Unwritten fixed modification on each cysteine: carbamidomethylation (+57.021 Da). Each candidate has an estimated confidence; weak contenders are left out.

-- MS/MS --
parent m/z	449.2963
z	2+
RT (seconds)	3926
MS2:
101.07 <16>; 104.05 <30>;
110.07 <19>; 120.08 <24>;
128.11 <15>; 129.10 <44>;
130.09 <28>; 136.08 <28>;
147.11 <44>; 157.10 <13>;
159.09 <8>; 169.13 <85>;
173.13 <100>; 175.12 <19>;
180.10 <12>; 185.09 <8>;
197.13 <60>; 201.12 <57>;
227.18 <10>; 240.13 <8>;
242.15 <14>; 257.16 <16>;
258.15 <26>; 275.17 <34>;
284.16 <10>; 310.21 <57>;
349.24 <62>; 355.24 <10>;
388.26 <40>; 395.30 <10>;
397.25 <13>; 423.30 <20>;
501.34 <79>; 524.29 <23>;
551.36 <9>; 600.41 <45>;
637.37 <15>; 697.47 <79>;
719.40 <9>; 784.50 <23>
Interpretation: ISPVLLQK 0.99
Mods: none
Chemical formula: C42H76N10O11
Precursor error: +9.5 ppm
Bonds covered: 7 of 7
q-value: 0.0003
Taxon: Bombyx mori
Residues the ladder does not order: none
Labelled peaks: 101.07 is imm. Q | 129.10 is y1-H2O | 130.09 is y1-NH3 | 147.11 is y1 | 157.10 is int. SP-CO | 169.13 is int. PV-CO | 173.13 is a2 | 185.09 is int. SP | 197.13 is int. PV | 201.12 is b2 | 227.18 is int. LL | 242.15 is int. LQ | 257.16 is y2-H2O | 258.15 is y2-NH3 | 275.17 is y2 | 284.16 is int. SPV | 310.21 is int. PVL | 349.24 is y6 2+ | 355.24 is int. LLQ | 388.26 is y3 | 397.25 is b4 | 423.30 is int. PVLL | 501.34 is y4 | 551.36 is int. PVLLQ | 600.41 is y5 | 697.47 is y6 | 784.50 is y7

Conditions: Source organism: Bombyx mori. The sample: material: whole animal; time: egg, freshly laid (white); stage: egg. Enzyme: trypsin. Instrument = Orbitrap Exploris 480; fragmentation = HCD.